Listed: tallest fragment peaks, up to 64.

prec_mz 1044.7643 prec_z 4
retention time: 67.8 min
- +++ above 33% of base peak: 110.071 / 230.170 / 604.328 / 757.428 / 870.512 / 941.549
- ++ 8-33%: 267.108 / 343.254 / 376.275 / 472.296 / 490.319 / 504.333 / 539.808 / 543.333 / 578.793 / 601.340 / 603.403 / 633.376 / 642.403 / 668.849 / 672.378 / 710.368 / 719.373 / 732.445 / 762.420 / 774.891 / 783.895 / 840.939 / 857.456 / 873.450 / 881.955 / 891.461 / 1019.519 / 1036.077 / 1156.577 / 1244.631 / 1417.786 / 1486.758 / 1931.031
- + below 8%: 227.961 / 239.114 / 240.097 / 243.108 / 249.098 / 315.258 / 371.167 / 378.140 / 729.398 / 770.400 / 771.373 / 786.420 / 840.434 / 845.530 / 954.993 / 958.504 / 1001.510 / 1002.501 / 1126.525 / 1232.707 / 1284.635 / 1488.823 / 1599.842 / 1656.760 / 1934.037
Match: [TMT6plex]-LEAVDLAHEETELTQQQNQLDEQQHQEEEQK[TMT6plex] - 99%
Elemental formula: C169[13C]8H281N47[15N]2O67 | Order taken from the database: T14-Q15, Q16-L20, E22-Q23
Interpreted peaks: Imm-H at 110.071, b7 at 941.549, b5 at 757.428, cleaved tag at 230.170, b6 at 870.512, b9++ at 604.328, b12++ at 783.895, y1 at 376.275, b10++ at 668.849, y6 at 1019.519, y5 at 891.461, y7 at 1156.577, b11-H2O++ at 710.368, b12-H2O++ at 774.891, b8++ at 539.808, b2 at 472.296, b13++ isotope at 840.939, y2 at 504.333, b3 at 543.333, y3 at 633.376, b11++ at 719.373, b1 at 343.254, y4 at 762.420, b14-H2O++ at 881.955, b4 at 642.403, y5-H2O at 873.450, int(HE) at 267.108, y7++ at 578.793, b13++ at 840.434, int(HE-CO) at 239.114, y6-NH3 at 1002.501, y6-H2O at 1001.510, a1 at 315.258, y8 at 1284.635, int(QQN) at 371.167, y11 at 1656.760, int(QN) at 243.108, b15++ at 954.993, int(HE-H2O) at 249.098, y10++ at 771.373

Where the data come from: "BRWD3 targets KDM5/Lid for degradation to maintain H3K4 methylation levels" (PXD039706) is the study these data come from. The sample was obtained from Drosophila melanogaster. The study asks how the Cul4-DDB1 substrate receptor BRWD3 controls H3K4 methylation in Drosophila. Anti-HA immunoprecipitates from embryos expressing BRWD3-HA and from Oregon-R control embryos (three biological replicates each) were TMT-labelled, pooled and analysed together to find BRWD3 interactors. Sample details: material: embryos; time: 18-24 h after egg laying; extract: anti-HA immunoprecipitation; mixed conditions: BRWD3-HA IP and Oregon-R control IP, 3 replicates each. The proteins underwent trypsin digestion. Peptides were fragmented with HCD and the spectra were recorded on Orbitrap Fusion.